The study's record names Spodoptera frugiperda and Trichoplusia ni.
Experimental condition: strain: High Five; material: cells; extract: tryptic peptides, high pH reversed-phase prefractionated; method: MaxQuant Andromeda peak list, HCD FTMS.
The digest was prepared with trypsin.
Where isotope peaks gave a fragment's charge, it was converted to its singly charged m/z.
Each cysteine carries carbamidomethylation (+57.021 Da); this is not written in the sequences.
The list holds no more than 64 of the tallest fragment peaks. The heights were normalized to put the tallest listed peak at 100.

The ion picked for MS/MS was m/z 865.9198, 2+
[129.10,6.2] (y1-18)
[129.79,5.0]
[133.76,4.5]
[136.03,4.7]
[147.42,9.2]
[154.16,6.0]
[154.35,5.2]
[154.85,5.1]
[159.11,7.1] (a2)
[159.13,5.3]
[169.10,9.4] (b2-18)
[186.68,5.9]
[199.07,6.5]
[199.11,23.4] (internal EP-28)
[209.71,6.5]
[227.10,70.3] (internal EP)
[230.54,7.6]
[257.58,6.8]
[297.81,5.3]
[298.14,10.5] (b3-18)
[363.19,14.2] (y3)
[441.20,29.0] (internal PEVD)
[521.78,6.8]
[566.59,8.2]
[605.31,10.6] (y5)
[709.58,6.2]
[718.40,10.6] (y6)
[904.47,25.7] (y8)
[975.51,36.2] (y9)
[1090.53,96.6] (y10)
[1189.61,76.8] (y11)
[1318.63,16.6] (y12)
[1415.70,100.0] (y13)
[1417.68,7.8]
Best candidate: VSEPEVDAADLELSEK
Confidence: almost certain
Mods: none | Elemental formula: C73H119N17O31 | Precursor mass error: -0.4 ppm | Backbone bonds with an ion: 9 of 15 | Taxon: Trichoplusia ni | Measured neutral mass: 1729.825 Da | Termini: one end was not made by the enzyme | Residues the ladder does not order: V1-E3, A9-D10, E12-L13, S14-K16